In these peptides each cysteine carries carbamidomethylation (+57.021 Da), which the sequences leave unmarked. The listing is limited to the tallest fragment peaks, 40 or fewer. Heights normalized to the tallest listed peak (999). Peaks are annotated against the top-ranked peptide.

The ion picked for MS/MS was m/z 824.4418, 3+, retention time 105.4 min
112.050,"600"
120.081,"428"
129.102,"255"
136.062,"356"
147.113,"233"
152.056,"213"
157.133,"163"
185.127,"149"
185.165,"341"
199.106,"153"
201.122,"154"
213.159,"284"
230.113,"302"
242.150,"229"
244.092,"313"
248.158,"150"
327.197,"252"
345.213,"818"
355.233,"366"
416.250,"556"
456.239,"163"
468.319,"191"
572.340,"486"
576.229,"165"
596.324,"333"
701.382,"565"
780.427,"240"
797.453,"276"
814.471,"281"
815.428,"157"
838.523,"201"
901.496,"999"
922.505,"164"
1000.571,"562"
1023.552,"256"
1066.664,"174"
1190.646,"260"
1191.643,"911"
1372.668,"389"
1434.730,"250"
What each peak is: y1 +K at 147.113; y2 +T at 248.158; y3 +P at 345.213; y4 +A at 416.250; y6 +GV at 572.340; y7 +E at 701.382; y8 +L at 814.471; y9 +S at 901.496; y10 +V at 1000.571; b2 +AI at 185.127; b3 +G at 242.150; b4 +I at 355.233; b5 +I at 468.319; b8 +TNN at 797.453; b10 +PE at 1023.552; b13 +FSD at 1372.668; y1-H2O at 129.102; y3-H2O at 327.197; y23-H2O++ at 1191.643; b8-NH3 at 780.427; a2 at 157.133; int PT at 199.106; int SL at 201.122; int PEFSD at 576.229; F immonium at 120.081
Peptide matches:
#1 AIGIITNNPEFSDVVSLEGVAPTK [firm]
Modifications: none; Chemical formula: C110H179N27O37; Mass error: +3.3 ppm; Bonds covered: 16 of 23; Protein match: Lactaldehyde reductase (DWX27_09000, A0AAQ0RT70); Position in protein: 105-128; Species: Bacteroides intestinalis; Neutral mass: 2470.304 Da; Order not shown by the fragments: A1-I2, T6-N8, P9-E10, F11-D13, G19-V20

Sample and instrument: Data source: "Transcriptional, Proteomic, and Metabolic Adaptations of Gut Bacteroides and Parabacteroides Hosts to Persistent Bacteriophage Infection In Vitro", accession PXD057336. Digestion protease: trypsin. The mass spectrometer used was Orbitrap Exploris 480, with HCD as the fragmentation method.